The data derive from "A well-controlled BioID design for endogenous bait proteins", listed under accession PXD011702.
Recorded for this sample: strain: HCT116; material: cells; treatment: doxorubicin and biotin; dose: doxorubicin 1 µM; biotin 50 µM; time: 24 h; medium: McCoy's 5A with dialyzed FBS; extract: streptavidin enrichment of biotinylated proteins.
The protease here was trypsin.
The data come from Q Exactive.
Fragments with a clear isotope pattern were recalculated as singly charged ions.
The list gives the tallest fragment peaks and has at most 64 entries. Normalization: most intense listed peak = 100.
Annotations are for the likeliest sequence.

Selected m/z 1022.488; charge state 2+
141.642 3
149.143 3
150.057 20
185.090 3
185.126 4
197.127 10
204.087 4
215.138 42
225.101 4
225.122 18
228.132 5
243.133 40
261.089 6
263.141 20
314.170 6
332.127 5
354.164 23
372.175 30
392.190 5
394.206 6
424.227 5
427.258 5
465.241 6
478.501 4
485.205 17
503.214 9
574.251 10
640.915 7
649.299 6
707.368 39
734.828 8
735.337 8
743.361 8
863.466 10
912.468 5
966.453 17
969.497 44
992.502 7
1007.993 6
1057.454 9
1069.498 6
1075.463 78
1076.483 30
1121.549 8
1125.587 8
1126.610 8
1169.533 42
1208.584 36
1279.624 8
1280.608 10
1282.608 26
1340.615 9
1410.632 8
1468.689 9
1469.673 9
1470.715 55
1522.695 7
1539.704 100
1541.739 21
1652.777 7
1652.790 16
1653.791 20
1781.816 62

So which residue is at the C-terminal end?
Methionine, M.

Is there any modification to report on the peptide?
No modifications to list.

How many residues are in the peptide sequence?
Residue count: 18.

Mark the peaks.
150.06	y1
263.14	y2
392.19	y3
969.50	y9
1125.59	y10
1470.72	y13
1541.74	y14
243.13	b2
372.18	b3
503.21	b4
574.25	b5
1075.46	b9
1340.62	b12
1468.69	b13
734.83	b13++
1539.70	b14
1652.79	b15
1781.82	b16
225.12	b2-H2O
354.16	b3-H2O
485.21	b4-H2O
1057.45	b9-H2O
1522.70	b14-NH3
215.14	a2
185.13	internal-AL
261.09	internal-EM
314.17	internal-ALE
332.13	internal-EMA
394.21	internal-PPAQ
465.24	internal-PPAQA
1653.79	b15 M+1

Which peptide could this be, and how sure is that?
#1 EIEMASEERPPAQALEIM	0.99

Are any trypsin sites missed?
Zero.